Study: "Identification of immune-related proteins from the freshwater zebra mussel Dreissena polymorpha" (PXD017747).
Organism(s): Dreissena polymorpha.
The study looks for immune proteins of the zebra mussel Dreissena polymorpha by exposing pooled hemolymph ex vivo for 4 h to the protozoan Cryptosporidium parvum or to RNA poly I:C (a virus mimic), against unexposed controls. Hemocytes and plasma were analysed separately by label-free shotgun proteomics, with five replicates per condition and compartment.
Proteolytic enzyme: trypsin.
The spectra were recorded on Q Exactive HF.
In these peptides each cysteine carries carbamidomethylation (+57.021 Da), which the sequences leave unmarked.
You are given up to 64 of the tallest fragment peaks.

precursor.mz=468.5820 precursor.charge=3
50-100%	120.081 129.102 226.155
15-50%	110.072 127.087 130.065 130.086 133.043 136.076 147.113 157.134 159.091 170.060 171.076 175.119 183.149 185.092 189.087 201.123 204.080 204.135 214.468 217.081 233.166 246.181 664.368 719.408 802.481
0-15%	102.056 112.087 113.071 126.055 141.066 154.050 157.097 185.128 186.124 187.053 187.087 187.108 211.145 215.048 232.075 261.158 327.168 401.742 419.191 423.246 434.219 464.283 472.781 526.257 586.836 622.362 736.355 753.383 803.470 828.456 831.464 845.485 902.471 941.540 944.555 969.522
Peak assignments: immonium E = 102.06 | immonium R-NH3 = 112.09 | y1-H2O = 129.10 | y1-NH3 = 130.09 | a1 = 133.04 | y1 = 147.11 | y2-H2O = 186.12 | y2-NH3 = 187.11 | a2 = 204.08 | y2 = 204.14 | b2 = 232.08 | y9(2+) = 472.78 | y11(2+) = 586.84 | y12(2+) = 622.36 | b7 = 828.46 | y8 = 831.46 | y9 = 944.56
Peptide: CADILVRGESVGK - 99%
Calculated mass: 1402.7238 Da
Explained intensity: 31%
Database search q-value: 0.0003
Protein match: Phenylalanyl tRNA synthetase beta chain core domain-containing protein (DPMN_130578, A0A9D4H7U7)
Species: Dreissena polymorpha
Neutral mass: 1402.724 Da